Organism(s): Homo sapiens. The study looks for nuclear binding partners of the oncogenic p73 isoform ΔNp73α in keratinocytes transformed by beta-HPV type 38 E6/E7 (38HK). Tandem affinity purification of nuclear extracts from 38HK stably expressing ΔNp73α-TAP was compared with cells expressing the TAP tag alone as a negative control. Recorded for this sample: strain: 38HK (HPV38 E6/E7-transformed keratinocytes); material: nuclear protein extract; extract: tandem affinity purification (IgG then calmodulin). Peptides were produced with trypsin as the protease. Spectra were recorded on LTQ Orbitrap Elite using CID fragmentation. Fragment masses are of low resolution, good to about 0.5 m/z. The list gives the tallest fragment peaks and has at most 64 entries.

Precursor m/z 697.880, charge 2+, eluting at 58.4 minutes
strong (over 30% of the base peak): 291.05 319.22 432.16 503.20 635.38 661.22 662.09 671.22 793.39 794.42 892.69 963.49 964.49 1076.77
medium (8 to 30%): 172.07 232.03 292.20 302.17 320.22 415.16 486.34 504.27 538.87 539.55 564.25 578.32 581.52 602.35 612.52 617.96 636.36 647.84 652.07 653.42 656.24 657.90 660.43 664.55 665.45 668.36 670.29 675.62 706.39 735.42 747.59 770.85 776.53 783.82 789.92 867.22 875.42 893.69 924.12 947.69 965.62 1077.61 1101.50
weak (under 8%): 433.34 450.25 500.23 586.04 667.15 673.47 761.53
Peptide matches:
1) [Carbamidomethyl]-NFIAVSAANRFK: moderate
Observed mass: 1393.745 Da
Annotated peaks:
450.25 y3
564.25 y4
635.38 y5
706.39 y6
793.39 y7
963.49 y9
1076.77 y10
538.87 y10^2
612.52 y11^2
172.07 b1
319.22 b2
432.16 b3
503.20 b4
602.35 b5
1101.50 b10
875.42 y8-17
302.17 b2-17
415.16 b3-17
291.05 a2
433.34 b3 isotope
504.27 b4 isotope
636.36 y5 isotope
794.42 y7 isotope
964.49 y9 isotope
1077.61 y10 isotope